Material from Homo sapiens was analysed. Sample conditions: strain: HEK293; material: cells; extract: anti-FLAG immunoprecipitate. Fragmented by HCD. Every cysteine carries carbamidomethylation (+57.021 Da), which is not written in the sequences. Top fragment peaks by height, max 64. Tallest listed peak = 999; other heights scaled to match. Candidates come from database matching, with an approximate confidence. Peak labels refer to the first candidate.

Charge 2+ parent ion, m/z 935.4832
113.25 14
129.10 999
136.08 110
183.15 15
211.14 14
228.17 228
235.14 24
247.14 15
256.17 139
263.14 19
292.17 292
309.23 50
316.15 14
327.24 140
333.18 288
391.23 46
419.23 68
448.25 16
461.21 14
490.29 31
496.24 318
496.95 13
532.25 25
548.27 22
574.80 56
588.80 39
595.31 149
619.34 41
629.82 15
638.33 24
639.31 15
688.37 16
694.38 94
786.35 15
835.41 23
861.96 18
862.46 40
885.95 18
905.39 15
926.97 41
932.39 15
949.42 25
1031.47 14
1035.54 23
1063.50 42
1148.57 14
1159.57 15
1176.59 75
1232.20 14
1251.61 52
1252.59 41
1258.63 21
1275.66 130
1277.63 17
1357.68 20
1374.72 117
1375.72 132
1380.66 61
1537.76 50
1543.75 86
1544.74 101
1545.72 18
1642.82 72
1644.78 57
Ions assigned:
Y immonium: 136.08
b2-NH3+: 211.14
b2+: 228.17
int VY-CO: 235.14
int VY: 263.14
int YK: 292.17
b3-H2O+: 309.23
y3-NH3+: 316.15
b3+: 327.24
y3+: 333.18
int KVY: 391.23
b4+: 490.29
y4+: 496.24
b9++: 532.25
b10++: 588.80
y5+: 595.31
b5+: 619.34
b11-NH3++: 629.82
b11++: 638.33
y6+: 694.38
b7+: 835.41
b15++: 861.96
y15++: 885.95
prec-NH3++: 926.97
y9+: 1035.54
b9+: 1063.50
b10-NH3+: 1159.57
b10+: 1176.59
y11+: 1251.61
b11-NH3+: 1258.63
b11+: 1275.66
b12-NH3+: 1357.68
b12+: 1374.72
b12+ 13C: 1375.72
y12+: 1380.66
b13+: 1537.76
y13+: 1543.75
y13+ 13C: 1544.74
Candidates: {"VKVYETDNNIVVYKGE": "very high"}
PTMs: none; Formula: C84H132N20O28; Cleavages seen: 12 of 15; From protein: 6-pyruvoyl tetrahydrobiopterin synthase (PTS, Q03393)